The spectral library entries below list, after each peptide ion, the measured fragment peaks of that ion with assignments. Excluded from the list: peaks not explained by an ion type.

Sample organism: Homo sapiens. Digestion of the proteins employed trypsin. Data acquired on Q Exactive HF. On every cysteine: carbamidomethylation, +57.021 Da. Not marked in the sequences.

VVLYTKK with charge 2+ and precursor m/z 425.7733
72.081 77 V immonium
84.081 28 K-NH3 immonium
86.097 22 L/I immonium
129.102 47 y(1)-H2O
130.086 5 y(1)-NH3
136.076 15 Y immonium
147.112 6 y(1)
171.149 100 a(2)
199.144 38 b(2)
230.150 17 internal-TK
275.208 12 y(2)
376.254 12 y(3)
539.317 12 y(4)
652.405 28 y(5)
Reliability: very strong, 99%